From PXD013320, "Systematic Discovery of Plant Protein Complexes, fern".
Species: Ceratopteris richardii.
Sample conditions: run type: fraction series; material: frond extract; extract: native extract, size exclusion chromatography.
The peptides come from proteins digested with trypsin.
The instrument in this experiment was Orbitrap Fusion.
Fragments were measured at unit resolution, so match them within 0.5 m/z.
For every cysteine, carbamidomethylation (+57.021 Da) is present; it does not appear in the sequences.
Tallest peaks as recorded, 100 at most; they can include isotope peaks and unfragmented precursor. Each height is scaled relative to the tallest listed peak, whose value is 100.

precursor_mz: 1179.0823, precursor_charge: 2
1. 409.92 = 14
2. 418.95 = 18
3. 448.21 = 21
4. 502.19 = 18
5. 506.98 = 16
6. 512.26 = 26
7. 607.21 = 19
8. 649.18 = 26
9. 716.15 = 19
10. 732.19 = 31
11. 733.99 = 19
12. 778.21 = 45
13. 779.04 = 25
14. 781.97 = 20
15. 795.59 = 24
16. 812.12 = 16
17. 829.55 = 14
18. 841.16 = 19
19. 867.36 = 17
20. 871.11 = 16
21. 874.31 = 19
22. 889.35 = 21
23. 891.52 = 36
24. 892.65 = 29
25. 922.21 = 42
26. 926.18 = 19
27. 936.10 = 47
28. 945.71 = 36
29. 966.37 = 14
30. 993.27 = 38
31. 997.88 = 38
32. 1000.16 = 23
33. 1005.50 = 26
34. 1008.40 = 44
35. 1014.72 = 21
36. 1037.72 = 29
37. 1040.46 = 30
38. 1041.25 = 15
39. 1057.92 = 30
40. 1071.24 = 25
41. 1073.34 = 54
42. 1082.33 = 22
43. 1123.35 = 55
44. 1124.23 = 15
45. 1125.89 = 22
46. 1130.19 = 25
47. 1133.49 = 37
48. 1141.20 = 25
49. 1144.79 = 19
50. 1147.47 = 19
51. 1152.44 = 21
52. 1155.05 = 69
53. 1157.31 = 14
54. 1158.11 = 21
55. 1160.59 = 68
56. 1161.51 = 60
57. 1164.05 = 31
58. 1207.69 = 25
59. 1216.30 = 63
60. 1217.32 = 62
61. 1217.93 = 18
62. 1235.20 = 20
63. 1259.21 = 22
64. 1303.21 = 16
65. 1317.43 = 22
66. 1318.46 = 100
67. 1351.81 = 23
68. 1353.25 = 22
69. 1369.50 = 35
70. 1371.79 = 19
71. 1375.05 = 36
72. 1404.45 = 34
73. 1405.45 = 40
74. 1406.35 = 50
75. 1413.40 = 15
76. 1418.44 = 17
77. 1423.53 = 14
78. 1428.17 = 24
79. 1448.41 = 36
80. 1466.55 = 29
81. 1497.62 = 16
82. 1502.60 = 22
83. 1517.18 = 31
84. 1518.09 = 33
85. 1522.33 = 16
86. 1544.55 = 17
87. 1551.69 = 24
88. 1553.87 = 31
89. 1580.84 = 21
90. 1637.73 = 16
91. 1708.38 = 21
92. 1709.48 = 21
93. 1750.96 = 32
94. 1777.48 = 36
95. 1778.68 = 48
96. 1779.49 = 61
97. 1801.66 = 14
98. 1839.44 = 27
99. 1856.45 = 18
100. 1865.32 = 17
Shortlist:
- LSEYSPYLSTPDIIEFPTER 0.99
Mods: none
Formula: C108H161N23O36
Calculated mass: 2356.1475 Da
Intensity explained: 22%
Bonds covered: 9 of 19
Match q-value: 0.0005
Protein match: Peptidase S9 prolyl oligopeptidase catalytic domain-containing protein (KP509_03G055600, A0A8T2V7W9)
Protein's organism: Ceratopteris richardii
Measured neutral mass: 2356.150 Da
Order taken from the database: L1-S5, P6-L8, P11-D12, P17-R20
Explained peaks:
m/z 502.19: y4
m/z 649.18: y5
m/z 778.21: y6
m/z 891.52: y7
m/z 1216.30: y10
m/z 1317.43: y11
m/z 1404.45: y12
m/z 1777.48: y15
m/z 889.35: y15^2
m/z 1040.46: b9
m/z 1141.20: b10
m/z 1353.25: b12
m/z 1466.55: b13
m/z 874.31: y7-17
m/z 1123.35: b10-18
m/z 1448.41: b13-18
m/z 812.12: a7
m/z 779.04: y6 13C
m/z 1124.23: b10-18 13C
m/z 1778.68: y15 13C